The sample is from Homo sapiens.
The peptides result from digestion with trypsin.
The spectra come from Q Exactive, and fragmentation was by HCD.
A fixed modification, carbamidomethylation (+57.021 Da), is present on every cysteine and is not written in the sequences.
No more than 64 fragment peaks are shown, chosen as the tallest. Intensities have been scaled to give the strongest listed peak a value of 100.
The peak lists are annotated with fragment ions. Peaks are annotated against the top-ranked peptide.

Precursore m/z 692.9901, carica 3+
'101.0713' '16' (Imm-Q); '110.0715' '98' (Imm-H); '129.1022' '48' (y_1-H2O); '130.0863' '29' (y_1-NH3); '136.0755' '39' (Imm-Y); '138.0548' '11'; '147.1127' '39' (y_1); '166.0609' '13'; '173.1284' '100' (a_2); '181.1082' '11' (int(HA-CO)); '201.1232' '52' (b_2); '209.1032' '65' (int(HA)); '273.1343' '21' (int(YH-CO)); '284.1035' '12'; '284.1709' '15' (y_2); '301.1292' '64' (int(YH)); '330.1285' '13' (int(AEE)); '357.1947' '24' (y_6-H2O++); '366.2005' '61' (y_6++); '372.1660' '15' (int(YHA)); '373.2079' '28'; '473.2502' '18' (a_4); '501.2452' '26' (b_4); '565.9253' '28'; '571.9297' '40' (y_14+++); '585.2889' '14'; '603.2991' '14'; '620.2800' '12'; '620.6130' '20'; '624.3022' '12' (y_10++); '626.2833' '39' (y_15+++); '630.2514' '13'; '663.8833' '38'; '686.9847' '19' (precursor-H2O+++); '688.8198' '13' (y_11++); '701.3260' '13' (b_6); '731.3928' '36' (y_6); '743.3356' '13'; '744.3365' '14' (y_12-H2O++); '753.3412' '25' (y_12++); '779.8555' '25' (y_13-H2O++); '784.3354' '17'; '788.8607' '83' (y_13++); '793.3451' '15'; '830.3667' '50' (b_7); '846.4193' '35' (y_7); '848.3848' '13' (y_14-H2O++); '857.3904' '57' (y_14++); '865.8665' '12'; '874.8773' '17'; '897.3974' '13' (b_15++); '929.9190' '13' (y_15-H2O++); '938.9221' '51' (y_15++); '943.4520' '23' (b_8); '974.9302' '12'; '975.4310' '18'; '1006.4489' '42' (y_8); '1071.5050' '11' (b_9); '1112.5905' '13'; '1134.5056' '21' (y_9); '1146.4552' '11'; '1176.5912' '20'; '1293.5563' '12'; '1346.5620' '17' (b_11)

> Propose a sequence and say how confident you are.
TVYHAEEIQCN(deam)GRSFHK
Match confidence: very strong, 99%